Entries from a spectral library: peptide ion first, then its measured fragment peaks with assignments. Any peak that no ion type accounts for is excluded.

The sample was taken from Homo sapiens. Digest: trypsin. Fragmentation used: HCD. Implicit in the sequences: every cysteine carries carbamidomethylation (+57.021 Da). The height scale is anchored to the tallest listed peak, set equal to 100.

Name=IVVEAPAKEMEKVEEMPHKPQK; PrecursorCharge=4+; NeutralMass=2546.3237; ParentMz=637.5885
mass/charge rel_int assignment
129.102 13 y1-H2O
141.102 4 internal AP-CO
147.113 4 y1
169.097 4 internal AP
171.149 10 internal VV-CO
185.165 100 a2
199.144 7 internal VV
201.123 15 internal VE-CO
213.160 62 b2
226.119 8 internal PQ
229.118 35 internal VE
235.119 5 internal PH
297.191 6 internal PAK
300.155 14 internal VEA
312.228 7 b3
328.187 5 internal VVE
363.215 8 internal PHK
367.719 8 y6++
372.224 38 y3
399.225 4 internal VVEA
433.239 5 y7++
500.319 8 y4
557.280 4 internal PAKEM
584.549 7 y20++++
584.803 8 y20++++ isotope
585.052 9 y20++++ 2nd isotope
611.817 7 y10++
679.348 46 y17+++
686.319 6 internal PAKEME
703.027 41 y18+++
734.434 35 y6
746.041 25 y19+++
779.065 71 y20+++
812.089 12 y21+++
812.421 22 y21+++ isotope
865.470 8 y7
870.426 7 y14++
934.477 5 y15++
934.974 7 y15++ isotope
969.997 5 y16++
994.513 7 y8
1018.522 24 y17++
1054.041 10 y18++
1118.560 6 y19++
1123.557 10 y9
1222.623 4 y10
Probability correct: 99%

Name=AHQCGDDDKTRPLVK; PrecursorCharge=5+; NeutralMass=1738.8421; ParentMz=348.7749
mass/charge rel_int assignment
110.071 23 immonium H
129.102 68 y1-H2O
130.086 33 y1-NH3
133.043 20 immonium C(cam)
145.060 9 internal GD-CO
147.112 47 y1
173.055 11 internal GD
181.107 20 a2
209.103 95 b2
231.061 11 internal DD
246.183 9 y2
249.100 7 b4++
319.534 73 y8+++
337.161 31 b3
357.236 49 y6++
357.875 39 y9+++
396.218 68 y10+++
415.225 100 y11+++
421.285 26 y7++
456.319 13 y4
478.797 35 y8++
527.306 7 y9-H2O++
536.309 45 y9++
593.818 12 y10++
622.336 9 y11++
652.210 8 b6-NH3
713.465 8 y6
Probability correct: 99%

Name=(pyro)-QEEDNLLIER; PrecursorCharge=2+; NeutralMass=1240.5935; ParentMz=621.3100
mass/charge rel_int assignment
158.094 3 y1-NH3
175.121 54 y1
199.182 3 internal LL-CO
213.089 8 a2
227.069 7 internal ED-H2O
227.178 2 internal LL
230.080 4 internal DN
241.084 27 b2
243.137 3 internal IE
245.079 7 internal ED
286.154 8 y2-H2O
287.138 8 y2-NH3
304.165 61 y2
341.113 19 internal EDN-H2O
352.117 5 b3-H2O
359.123 8 internal EDN
370.128 9 b3
399.239 4 y3-H2O
400.226 3 y3-NH3
417.250 85 y3
467.146 7 b4-H2O
485.156 7 b4
512.326 5 y4-H2O
513.313 4 y4-NH3
530.336 100 y4
581.189 6 b5-H2O
599.202 12 b5
643.420 28 y5
694.276 7 b6-H2O
712.286 49 b6
740.439 2 y6-NH3
757.464 14 y6
855.466 3 y7-NH3
872.493 8 y7
984.506 3 y8-NH3
Probability correct: 99%